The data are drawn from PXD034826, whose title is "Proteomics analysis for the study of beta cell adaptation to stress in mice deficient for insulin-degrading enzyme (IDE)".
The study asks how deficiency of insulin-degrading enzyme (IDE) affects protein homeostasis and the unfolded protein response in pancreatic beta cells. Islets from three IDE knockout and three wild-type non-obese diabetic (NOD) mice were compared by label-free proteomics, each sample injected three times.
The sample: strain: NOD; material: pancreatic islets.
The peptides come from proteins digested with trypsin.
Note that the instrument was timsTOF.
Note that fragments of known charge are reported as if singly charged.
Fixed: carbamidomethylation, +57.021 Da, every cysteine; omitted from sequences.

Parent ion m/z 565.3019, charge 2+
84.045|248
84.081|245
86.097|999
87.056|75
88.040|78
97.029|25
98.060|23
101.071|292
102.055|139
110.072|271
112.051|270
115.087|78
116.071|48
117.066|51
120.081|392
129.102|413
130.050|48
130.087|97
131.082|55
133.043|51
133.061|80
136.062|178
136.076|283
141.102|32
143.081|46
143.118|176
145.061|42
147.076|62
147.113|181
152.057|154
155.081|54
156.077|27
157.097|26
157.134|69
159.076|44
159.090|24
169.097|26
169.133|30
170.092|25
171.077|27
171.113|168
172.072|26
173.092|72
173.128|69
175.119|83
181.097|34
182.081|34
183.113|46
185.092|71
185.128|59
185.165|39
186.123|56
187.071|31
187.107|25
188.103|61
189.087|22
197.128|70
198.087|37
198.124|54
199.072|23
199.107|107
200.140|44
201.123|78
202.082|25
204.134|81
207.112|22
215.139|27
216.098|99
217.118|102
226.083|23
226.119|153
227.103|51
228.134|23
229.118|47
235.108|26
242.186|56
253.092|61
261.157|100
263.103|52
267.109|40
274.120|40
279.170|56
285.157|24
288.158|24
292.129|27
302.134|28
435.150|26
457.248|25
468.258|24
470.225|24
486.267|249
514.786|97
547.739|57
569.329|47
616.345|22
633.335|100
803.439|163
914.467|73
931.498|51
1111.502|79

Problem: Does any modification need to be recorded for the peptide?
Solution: No, nothing to report.

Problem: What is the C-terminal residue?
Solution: K, that is, lysine.

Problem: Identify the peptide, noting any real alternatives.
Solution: {"TPQGLFPQGGK": 0.99}

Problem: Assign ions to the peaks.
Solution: 84.045 [Q-NH3 immonium]; 84.081 [K-NH3 immonium]; 86.097 [L/I immonium]; 101.071 [Q immonium]; 120.081 [F immonium]; 129.102 [y1-H2O]; 130.087 [y1-NH3]; 147.113 [y1]; 171.113 [a2]; 181.097 [b2-H2O]; 186.123 [y2-H2O]; 187.107 [y2-NH3]; 199.107 [b2]; 204.134 [y2]; 261.157 [y3]; 486.267 [y5]; 633.335 [y6]; 803.439 [y8]; 914.467 [y9-NH3]; 931.498 [y9]